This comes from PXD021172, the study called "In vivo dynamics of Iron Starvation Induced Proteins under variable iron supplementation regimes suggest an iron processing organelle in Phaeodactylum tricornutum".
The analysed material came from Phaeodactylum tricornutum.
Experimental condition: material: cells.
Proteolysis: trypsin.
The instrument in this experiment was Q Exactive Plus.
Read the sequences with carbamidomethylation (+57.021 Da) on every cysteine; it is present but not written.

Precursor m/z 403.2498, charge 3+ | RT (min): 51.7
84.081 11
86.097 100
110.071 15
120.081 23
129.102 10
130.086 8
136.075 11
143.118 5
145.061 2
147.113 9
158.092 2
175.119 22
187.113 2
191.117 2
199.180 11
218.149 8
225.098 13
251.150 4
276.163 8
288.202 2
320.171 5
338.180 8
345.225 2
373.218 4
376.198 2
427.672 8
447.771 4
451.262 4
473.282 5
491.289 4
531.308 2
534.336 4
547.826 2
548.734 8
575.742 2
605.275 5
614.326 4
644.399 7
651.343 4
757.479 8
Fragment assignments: y1 +K at 147.113; y2 +A at 218.149; y5 +EAL at 531.308; y6 +L at 644.399; y7 +L at 757.479; y8²⁺ +H at 447.771; y9²⁺ +S at 491.289; y10²⁺ +L at 547.826; b4 at 451.262; y1-H2O at 129.102; y1-NH3 at 130.086; a2 at 199.180; int. SH at 225.098; int. HL at 251.150; int. LSH-H2O at 320.171; int. LSH at 338.180; imm. K-NH3 at 84.081; imm. L/I at 86.097; imm. H at 110.071
Putative peptide: ILSHLLEALAK (fairly confident, 90%)
PTMs: none
Formula: C56H98N14O15
Precursor error: -5.0 ppm
Cleavages seen: 8 of 10
Source protein: Protein kinase domain-containing protein (PTTT1_LOCUS14766, A0A8J9S3K9)
Residues: 313-323
Species: Phaeodactylum tricornutum
Observed mass: 1206.728 Da
Order not fixed by the main ion series: E7-L9